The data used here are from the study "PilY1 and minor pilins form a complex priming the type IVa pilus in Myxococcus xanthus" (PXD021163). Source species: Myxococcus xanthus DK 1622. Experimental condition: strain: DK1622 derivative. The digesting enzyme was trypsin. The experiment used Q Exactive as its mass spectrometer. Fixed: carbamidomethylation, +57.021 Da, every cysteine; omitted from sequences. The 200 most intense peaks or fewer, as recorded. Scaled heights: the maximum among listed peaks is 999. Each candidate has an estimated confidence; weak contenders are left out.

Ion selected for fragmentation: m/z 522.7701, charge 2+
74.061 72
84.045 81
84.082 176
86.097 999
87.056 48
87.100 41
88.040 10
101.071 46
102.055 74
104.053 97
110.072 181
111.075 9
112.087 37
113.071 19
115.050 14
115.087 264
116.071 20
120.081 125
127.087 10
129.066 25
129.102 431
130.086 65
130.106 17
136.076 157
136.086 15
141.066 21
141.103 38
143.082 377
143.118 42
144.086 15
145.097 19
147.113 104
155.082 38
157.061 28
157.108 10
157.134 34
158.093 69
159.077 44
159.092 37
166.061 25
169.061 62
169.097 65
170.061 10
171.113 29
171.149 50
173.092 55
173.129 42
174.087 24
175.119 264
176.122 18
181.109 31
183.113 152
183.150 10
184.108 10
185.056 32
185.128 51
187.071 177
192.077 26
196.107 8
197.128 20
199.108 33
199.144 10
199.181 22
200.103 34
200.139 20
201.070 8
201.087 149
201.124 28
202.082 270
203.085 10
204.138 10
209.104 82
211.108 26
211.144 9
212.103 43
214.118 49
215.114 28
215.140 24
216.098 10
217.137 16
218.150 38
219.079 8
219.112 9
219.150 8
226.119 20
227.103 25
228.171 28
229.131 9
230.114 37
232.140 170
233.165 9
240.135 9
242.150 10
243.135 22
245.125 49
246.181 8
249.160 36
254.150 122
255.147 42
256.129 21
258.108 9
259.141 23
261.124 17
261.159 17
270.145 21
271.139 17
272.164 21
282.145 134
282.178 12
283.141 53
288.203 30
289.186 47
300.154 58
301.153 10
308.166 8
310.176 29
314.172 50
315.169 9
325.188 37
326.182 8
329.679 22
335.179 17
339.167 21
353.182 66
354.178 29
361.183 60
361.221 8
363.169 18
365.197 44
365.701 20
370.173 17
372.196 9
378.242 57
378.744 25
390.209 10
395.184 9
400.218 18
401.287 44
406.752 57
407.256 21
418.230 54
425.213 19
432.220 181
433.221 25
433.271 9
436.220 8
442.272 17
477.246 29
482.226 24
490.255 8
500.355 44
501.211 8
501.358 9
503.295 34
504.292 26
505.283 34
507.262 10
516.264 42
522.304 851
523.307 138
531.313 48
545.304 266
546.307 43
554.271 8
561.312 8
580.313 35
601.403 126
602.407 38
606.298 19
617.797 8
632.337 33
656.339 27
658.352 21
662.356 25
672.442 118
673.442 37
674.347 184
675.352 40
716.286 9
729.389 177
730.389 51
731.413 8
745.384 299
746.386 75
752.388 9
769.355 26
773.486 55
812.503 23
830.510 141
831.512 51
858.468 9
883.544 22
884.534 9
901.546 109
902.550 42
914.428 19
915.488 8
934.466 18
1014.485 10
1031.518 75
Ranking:
1. EGIAELAEGR (99%)
Mods: none
Elemental formula: C43H73N13O17
Theoretical neutral mass: 1043.5247 Da
Precursor error: +0.9 ppm
Intensity explained: 31%
Taxon: Myxococcus xanthus
Precursor neutral mass: 1043.526 Da
Peaks accounted for: {"86.097": "imm(L/I)", "745.384": "y7", "545.304": "y5", "175.119": "y1", "674.347": "y6", "432.220": "y4", "187.071": "b2", "232.140": "y2", "282.145": "b3-H2O", "84.045": "imm(E-H2O)", "746.386": "y7 iso1", "102.055": "a1", "158.093": "y1-NH3", "353.182": "b4-H2O", "169.061": "b2-H2O", "361.183": "y3", "300.154": "b3", "314.172": "internal IAE", "159.077": "a2", "546.307": "y5 iso1", "87.100": "imm(L/I) iso1", "675.352": "y6 iso1", "112.087": "imm(R-NH3)", "215.114": "y2-NH3", "656.339": "y6-H2O", "433.221": "y4 iso1", "482.226": "b5-H2O", "272.164": "a3", "176.122": "y1 iso1", "242.150": "internal GIA", "157.108": "y1-H2O", "858.468": "y8", "258.108": "internal AEG", "915.488": "y9"}
Probable second peptide in the scan: AAAGTATVLLR (2+), giving b2 143.082, b3 214.118, b4 271.139, y2 288.203, y3 401.287, y4 500.355, y5 601.403, y6 672.442, y7 773.486, y8 830.510, y9 901.546